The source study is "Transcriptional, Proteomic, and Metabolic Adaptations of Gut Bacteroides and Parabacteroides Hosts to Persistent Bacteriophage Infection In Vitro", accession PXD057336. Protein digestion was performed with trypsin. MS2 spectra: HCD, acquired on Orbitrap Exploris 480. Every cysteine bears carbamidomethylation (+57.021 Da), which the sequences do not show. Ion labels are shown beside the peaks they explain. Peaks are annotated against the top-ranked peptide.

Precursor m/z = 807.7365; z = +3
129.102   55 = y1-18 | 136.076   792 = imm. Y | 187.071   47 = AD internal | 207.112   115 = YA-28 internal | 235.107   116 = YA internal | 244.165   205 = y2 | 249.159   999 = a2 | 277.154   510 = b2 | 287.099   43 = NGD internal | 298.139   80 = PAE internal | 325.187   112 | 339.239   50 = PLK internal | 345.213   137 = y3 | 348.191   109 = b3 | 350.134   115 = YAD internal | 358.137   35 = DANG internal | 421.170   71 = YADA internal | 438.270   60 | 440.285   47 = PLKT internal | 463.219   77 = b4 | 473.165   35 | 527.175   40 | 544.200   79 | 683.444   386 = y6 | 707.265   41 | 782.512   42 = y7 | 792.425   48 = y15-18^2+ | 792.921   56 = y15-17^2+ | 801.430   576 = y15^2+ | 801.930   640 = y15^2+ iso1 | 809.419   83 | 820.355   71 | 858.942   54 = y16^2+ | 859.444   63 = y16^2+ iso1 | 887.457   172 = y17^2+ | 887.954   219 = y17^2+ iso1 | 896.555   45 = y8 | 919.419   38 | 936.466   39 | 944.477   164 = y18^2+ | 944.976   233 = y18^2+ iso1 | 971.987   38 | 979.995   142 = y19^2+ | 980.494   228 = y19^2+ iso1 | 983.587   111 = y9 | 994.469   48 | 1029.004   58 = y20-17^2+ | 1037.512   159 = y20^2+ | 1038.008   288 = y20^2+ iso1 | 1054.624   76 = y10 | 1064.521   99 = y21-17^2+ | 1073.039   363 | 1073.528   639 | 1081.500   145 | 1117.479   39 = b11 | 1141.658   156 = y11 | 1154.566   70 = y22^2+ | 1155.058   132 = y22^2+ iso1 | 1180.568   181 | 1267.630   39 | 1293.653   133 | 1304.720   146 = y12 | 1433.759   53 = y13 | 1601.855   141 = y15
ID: IYADANGDPAEYSASNVPLKTPK, 99%
Modified residues: none
Calculated mass: 2420.1860 Da
Matched intensity: 79%
Backbone bonds with an ion: 18 of 22
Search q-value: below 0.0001
Precursor neutral mass: 2420.188 Da
Residues whose order the peaks leave open: P9-A10, P18-K20, P22-K23